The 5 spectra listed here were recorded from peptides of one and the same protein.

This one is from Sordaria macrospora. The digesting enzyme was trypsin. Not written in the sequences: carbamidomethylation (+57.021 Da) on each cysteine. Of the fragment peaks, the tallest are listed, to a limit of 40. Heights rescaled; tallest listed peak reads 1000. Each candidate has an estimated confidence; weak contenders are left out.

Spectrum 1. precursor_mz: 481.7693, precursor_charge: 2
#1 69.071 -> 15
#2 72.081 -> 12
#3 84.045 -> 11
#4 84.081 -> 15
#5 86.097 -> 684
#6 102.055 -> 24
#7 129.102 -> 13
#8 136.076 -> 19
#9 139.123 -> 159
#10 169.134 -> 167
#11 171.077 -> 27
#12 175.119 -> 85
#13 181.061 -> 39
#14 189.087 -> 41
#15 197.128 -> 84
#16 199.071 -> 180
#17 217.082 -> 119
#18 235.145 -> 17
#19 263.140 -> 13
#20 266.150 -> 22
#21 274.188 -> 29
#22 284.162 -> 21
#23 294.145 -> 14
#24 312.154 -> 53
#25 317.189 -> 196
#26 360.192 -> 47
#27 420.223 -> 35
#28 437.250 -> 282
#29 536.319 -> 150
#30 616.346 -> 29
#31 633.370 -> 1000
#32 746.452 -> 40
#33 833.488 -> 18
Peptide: ESIPVYVR
P(correct): 99%
Peaks accounted for:
- imm. V, 72.081
- imm. E-H2O, 84.045
- imm. L/I, 86.097
- a1, 102.055
- imm. Y, 136.076
- internal PV-CO, 169.134
- y1, 175.119
- a2, 189.087
- internal PV, 197.128
- b2-H2O, 199.071
- b2, 217.082
- internal VY-CO, 235.145
- internal VY, 263.140
- y2, 274.188
- b3-H2O, 312.154
- y5++, 317.189
- internal PVY, 360.192
- y3-NH3, 420.223
- y3, 437.250
- y4, 536.319
- y5-NH3, 616.346
- y5, 633.370
- y6, 746.452
- y7, 833.488

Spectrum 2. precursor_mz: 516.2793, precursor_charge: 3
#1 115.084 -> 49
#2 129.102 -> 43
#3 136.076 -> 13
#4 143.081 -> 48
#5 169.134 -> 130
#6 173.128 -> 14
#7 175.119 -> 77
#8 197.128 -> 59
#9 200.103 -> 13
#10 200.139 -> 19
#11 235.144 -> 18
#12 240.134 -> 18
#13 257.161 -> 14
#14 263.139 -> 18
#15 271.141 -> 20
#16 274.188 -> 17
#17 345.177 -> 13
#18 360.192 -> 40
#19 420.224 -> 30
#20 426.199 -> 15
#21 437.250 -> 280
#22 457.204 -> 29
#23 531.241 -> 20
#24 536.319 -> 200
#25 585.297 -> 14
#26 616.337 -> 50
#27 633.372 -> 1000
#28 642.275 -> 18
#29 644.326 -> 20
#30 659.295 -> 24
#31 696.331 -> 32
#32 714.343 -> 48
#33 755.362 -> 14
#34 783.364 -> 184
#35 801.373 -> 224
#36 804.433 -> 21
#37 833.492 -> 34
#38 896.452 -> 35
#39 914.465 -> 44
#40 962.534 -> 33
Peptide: AAQGEKESIPVYVR
P(correct): 99%
Peaks accounted for:
- imm. Y, 136.076
- b2, 143.081
- internal PV-CO, 169.134
- y1, 175.119
- internal PV, 197.128
- internal AQ, 200.103
- internal VY-CO, 235.144
- y2-NH3, 257.161
- internal VY, 263.139
- b3, 271.141
- y2, 274.188
- internal KES, 345.177
- internal PVY, 360.192
- y3-NH3, 420.224
- y3, 437.250
- b5, 457.204
- y4, 536.319
- b6, 585.297
- y5, 633.372
- b7-H2O, 696.331
- b7, 714.343
- b8-H2O, 783.364
- b8, 801.373
- y7, 833.492
- b9-H2O, 896.452
- b9, 914.465
- y8, 962.534

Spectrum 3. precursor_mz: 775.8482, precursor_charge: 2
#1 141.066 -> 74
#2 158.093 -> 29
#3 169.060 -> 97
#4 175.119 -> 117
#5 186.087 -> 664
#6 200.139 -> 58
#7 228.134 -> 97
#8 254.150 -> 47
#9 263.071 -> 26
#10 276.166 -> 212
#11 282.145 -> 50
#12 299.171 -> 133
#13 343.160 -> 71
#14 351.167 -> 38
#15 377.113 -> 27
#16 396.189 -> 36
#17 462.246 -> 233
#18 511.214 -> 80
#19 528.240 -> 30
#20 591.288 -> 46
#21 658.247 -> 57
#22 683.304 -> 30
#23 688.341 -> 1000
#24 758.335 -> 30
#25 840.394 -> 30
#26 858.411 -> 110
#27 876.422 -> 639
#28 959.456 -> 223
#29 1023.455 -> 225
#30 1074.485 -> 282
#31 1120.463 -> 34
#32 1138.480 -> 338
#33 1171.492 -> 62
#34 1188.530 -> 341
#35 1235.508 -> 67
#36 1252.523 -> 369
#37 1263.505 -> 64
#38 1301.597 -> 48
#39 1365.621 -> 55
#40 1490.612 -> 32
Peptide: ANLNDM(ox)TSPEWTR
P(correct): 99%
Peaks accounted for:
- a2, 158.093
- b2-NH3, 169.060
- y1, 175.119
- b2, 186.087
- internal NL-CO, 200.139
- internal NL, 228.134
- internal DM(ox), 263.071
- y2, 276.166
- b3-NH3, 282.145
- b3, 299.171
- internal LND, 343.160
- internal NDM(ox), 377.113
- b4-NH3, 396.189
- y3, 462.246
- b5-NH3, 511.214
- b5, 528.240
- y4, 591.288
- b6-NH3, 658.247
- y11++, 683.304
- y5, 688.341
- y7-H2O, 858.411
- y7, 876.422
- y8-CH4SO, 959.456
- y8, 1023.455
- y9-CH4SO, 1074.485
- y9-H2O, 1120.463
- y9, 1138.480
- y10-CH4SO, 1188.530
- y10-NH3, 1235.508
- y10, 1252.523

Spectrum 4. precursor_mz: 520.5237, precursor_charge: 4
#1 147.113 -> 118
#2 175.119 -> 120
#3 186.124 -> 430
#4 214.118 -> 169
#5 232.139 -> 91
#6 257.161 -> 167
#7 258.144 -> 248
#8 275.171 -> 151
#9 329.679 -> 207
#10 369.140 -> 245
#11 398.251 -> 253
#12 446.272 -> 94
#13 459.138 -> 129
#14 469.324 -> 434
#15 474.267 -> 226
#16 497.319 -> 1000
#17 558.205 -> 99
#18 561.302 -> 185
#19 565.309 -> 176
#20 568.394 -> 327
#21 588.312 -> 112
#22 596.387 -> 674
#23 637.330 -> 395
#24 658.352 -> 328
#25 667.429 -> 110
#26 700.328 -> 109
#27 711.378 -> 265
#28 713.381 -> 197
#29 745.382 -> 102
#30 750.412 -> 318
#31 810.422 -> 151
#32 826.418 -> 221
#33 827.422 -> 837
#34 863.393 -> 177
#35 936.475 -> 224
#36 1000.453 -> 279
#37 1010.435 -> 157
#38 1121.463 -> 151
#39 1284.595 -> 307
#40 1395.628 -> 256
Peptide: RLAGVVAQGAGVHYFYDQK
P(correct): 99%
Peaks accounted for:
- y1, 147.113
- y2-H2O, 257.161
- y2-NH3, 258.144
- y2, 275.171
- b4, 398.251
- a5, 469.324
- b5, 497.319
- a6, 568.394
- b6, 596.387
- b7, 667.429
- y5, 700.328
- y6, 863.393
- y7, 1000.453
- y11, 1284.595
- y12-NH3, 1395.628
Probable second peptide in the scan: NKVPGASGVLYLEGR, charge 3, m/z 520.62; its peaks: y1 175.119, y2 232.139, y4 474.267, y5 637.330, b8 711.378, y6 750.412

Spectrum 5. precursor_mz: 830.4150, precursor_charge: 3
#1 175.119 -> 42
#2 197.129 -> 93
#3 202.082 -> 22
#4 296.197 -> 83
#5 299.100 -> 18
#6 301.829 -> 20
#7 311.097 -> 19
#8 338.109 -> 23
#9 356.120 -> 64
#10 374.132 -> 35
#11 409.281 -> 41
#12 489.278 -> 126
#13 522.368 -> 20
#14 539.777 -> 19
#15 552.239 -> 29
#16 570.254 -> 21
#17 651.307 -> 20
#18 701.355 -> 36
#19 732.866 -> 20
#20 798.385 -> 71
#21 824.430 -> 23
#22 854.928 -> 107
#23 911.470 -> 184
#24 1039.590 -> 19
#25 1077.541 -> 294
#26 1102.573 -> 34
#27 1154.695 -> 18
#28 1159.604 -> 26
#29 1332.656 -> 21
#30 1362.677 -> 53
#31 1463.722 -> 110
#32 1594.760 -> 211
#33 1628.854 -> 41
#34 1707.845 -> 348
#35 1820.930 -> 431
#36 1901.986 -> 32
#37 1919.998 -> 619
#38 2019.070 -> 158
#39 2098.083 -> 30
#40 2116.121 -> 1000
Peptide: GDGGSPVVILMTGLDGYRPDNTVR
P(correct): 90%
Peaks accounted for:
- y1, 175.119
- internal PV, 197.129
- a3, 202.082
- internal PVV, 296.197
- b5-H2O, 356.120
- b5, 374.132
- internal PVVI, 409.281
- y4, 489.278
- internal PVVIL, 522.368
- b7-H2O, 552.239
- b7, 570.254
- b8-H2O, 651.307
- y6, 701.355
- y9, 1077.541
- y12, 1362.677
- y13, 1463.722
- y14, 1594.760
- y15, 1707.845
- y16, 1820.930
- y17-H2O, 1901.986
- y17, 1919.998
- y18, 2019.070
- y19, 2116.121

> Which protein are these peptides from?
Pigment biosynthesis protein Ayg1 (SMACR_06814, A0A8S8ZN73).

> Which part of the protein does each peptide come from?
ANLNDMTSPEWTR (94-106), AAQGEKESIPVYVR (211-224), ESIPVYVR (217-224), GDGGSPVVILMTGLDGYRPDNTVR (231-254), RLAGVVAQGAGVHYFYDQK (343-361).

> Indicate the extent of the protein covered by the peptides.
70 of 473 residues (15%).